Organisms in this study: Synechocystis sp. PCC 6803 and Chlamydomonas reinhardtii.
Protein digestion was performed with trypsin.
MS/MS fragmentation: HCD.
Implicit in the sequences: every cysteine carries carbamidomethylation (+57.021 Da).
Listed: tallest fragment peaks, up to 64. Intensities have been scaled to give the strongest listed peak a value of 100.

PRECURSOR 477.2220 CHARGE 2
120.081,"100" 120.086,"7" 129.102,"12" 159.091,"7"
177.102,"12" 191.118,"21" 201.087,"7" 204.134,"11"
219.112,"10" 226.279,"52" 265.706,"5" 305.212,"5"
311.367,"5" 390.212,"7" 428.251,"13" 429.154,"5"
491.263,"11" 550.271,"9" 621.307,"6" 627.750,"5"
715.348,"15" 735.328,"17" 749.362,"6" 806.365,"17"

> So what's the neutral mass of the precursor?
First m/z − 1.00728, then × 2: 952.429 Da.

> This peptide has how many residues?
Residues: 8.

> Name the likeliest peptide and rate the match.
FAEDTWGK
Posterior probability: 99%

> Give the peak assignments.
120.081 imm. F; 129.102 y1-H2O; 159.091 imm. W; 191.118 a2; 201.087 int AE; 204.134 y2; 219.112 b2; 390.212 y3; 491.263 y4; 735.328 y6; 806.365 y7

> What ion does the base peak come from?
The peak at m/z 120.081 belongs to imm. F, i.e. the immonium ion of phenylalanine.

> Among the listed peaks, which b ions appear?
b2.

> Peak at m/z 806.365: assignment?
The ion y7 gives the peak at m/z 806.365; it corresponds to the last 7 residues (AEDTWGK), charge 1+.

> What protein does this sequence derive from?
Calreticulin (Q9STD3, Chlamydomonas reinhardtii), residues 346 to 353.